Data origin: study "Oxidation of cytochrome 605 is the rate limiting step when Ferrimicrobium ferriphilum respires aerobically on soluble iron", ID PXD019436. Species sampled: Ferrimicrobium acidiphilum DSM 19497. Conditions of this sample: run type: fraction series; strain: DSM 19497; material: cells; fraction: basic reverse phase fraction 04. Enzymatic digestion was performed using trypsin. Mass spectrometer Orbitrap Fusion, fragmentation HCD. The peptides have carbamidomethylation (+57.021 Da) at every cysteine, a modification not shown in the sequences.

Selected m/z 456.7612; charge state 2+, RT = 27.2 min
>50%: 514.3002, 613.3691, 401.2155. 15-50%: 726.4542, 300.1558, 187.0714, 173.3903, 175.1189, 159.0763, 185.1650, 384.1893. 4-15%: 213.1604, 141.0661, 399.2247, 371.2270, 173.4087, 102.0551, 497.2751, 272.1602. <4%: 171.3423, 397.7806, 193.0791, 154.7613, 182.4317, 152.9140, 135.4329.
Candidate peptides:
#1 GELVIPER: 0.99
Mods: none
Molecular formula: C40H69N11O13
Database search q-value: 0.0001
Organism: Ferrimicrobium acidiphilum
Stretches of unproven order: G1-E2, P6-E7
What each peak is:
y1	175.1189
y3	401.2155
y4	514.3002
y5	613.3691
y6	726.4542
b2	187.0714
b3	300.1558
b4	399.2247
y3-17	384.1893
y4-17	497.2751
a2	159.0763
a3	272.1602
a4	371.2270
int LV-28	185.1650
int LV	213.1604
imm. E	102.0551